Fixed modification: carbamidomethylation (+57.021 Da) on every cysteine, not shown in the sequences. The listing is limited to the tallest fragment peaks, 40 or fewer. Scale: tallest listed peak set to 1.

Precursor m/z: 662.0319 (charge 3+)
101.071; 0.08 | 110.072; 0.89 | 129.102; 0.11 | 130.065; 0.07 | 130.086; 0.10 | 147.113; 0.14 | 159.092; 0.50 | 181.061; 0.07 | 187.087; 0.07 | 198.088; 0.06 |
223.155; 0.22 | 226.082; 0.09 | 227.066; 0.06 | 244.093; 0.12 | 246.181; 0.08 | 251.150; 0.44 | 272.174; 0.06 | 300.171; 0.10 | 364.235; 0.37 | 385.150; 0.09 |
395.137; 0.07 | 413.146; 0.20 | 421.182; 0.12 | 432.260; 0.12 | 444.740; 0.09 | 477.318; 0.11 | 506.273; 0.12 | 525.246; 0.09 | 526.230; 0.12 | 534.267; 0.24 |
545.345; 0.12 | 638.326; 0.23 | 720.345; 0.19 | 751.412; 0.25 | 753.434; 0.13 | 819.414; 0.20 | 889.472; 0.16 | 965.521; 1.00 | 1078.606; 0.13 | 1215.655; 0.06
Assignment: QDWLILHIPDAHLWVK [confident]
Mods: none
Share of listed intensity explained: 88%
Protein match: Small ribosomal subunit protein mS29 (DAP3, P51398)
Protein positions: 148-163
Measured neutral mass: 1983.074 Da
Order not fixed by the main ion series: Q1-D2, W3-L6, P9-D10, A11-H12
Labelled peaks: 101.071 [a1]; 110.072 [Imm-H]; 129.102 [y1-H2O]; 130.086 [y1-NH3]; 147.113 [y1]; 159.092 [Imm-W]; 223.155 [LH-CO internal]; 226.082 [b2-H2O]; 227.066 [b2-NH3]; 244.093 [b2]; 246.181 [y2]; 251.150 [LH internal]; 272.174 [WL-CO internal]; 300.171 [WL internal]; 364.235 [ILH internal]; 413.146 [b3-NH3]; 421.182 [PDAH internal]; 432.260 [y3]; 444.740 [b7-H2O²⁺]; 477.318 [LILH internal]; 525.246 [b4-H2O]; 526.230 [b4-NH3]; 534.267 [PDAHL internal]; 545.345 [y4]; 638.326 [b5-H2O]; 720.345 [PDAHLW internal]; 751.412 [b6-H2O]; 753.434 [y6]; 965.521 [y8]; 1078.606 [y9]; 1215.655 [y10]

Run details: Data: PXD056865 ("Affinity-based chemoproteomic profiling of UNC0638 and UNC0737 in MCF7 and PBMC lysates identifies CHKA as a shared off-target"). The sample comes from Homo sapiens. Conditions of this sample: strain: MCF7; material: whole cell lysate; extract: affinity pull-down on immobilised UNC0965 (biotinylated UNC0638). The proteins had been digested by trypsin. Analysis was carried out on Q Exactive. Fragment m/z values are singly charged equivalents where a charge could be assigned, and as recorded otherwise.